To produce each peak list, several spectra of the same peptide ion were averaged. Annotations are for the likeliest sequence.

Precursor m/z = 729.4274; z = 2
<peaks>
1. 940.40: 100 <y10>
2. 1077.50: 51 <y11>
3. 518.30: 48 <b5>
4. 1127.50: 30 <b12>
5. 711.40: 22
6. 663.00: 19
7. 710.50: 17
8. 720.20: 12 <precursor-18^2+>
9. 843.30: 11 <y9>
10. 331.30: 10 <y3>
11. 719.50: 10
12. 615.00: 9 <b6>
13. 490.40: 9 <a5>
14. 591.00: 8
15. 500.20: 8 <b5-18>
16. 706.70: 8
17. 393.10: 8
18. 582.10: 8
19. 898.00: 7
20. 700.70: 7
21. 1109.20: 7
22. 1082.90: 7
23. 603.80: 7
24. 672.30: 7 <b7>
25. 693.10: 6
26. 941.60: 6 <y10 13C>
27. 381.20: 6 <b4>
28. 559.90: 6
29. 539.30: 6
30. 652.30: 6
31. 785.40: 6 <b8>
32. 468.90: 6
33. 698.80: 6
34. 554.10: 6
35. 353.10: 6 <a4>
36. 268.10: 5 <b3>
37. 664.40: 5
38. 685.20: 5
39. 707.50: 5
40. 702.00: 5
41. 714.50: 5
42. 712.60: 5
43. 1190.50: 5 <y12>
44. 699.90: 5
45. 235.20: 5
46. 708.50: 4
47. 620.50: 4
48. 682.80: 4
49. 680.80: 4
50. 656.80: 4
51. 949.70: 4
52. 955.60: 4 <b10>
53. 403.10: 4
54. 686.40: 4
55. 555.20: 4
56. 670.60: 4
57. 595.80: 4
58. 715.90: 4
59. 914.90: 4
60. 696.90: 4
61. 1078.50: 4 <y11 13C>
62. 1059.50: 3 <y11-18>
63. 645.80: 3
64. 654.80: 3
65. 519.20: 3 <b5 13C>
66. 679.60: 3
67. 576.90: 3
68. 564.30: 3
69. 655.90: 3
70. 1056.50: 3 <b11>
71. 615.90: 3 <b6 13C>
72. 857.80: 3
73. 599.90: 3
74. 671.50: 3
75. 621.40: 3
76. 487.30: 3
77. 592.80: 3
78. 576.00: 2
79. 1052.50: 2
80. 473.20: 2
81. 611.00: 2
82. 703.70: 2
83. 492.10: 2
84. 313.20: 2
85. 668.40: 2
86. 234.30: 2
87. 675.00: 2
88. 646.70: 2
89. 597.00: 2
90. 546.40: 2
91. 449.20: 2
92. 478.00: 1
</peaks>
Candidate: PGLIHPGIIGTAPSK
How sure: 99%
Modified residues: none | Formula: C67H112N18O18 | Calculated monoisotopic mass: 1456.8402 Da | Share of listed intensity explained: 51% | Backbone bonds with an ion: 9 of 14

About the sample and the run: Taxon: Schizosaccharomyces pombe. For these spectra the fragmentation method was CID. Expect fragment mass errors of up to 0.5 m/z.